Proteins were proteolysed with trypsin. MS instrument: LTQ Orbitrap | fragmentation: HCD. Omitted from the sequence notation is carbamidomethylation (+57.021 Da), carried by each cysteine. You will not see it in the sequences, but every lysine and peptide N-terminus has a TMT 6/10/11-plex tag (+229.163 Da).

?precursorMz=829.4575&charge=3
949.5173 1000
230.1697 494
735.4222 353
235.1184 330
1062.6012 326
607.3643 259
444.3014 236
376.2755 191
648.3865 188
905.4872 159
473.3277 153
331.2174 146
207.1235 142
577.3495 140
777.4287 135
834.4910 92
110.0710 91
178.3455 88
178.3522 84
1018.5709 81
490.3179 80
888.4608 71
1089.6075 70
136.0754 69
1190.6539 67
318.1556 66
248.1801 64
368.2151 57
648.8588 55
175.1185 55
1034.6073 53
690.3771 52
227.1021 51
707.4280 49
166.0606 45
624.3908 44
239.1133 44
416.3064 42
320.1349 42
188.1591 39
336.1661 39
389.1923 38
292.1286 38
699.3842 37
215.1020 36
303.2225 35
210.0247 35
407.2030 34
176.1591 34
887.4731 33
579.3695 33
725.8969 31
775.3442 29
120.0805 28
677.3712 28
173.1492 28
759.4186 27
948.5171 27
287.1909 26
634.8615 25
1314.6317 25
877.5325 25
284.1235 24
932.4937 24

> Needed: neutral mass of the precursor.
2485.351 Da, where the mass equals 3 times (m/z − 1.00728).

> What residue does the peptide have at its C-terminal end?
The residue is lysine (K).

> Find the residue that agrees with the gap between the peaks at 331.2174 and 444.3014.
For a gap of 113.0840, the match is leucine or isoleucine (L/I), with residue mass 113.0841.

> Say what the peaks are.
  376.2755 y1 +K
  490.3179 y2 +N
  577.3495 y3 +S
  648.3865 y4 +A
  777.4287 y5 +E
  905.4872 y6 +Q
  1018.5709 y7 +I
  1089.6075 y8 +A
  1190.6539 y9 +T
  331.2174 b1 +T
  444.3014 b2 +I
  607.3643 b3 +Y
  735.4222 b4 +Q
  834.4910 b5 +V
  949.5173 b6 +D
  1062.6012 b7 +L
  648.8588 b9(2+) +PH
  699.3842 b10(2+) +T
  759.4186 y5-H2O
  887.4731 y6-H2O
  888.4608 y6-NH3
  932.4937 b6-NH3
  690.3771 b10-H2O(2+)
  725.8969 b11-H2O(2+)
  303.2225 a1
  416.3064 a2
  579.3695 a3
  707.4280 a4
  1034.6073 a7
  207.1235 int(PH-CO)
  215.1020 int(VD)
  235.1184 int(PH)
  239.1133 int(HT)
  292.1286 int(YQ)
  318.1556 int(PHT-H2O)
  336.1661 int(PHT)
  407.2030 int(PHTA)
  110.0710 H immonium
  136.0754 Y immonium
  230.1697 cleaved tag

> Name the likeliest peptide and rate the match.
TIYQVDLPHTAIQEASNK
Confidence: secure, 99%

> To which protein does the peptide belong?
Pleckstrin homology domain-containing family M member 2 (PLEKHM2, Q8IWE5, Homo sapiens), residues 971 to 988.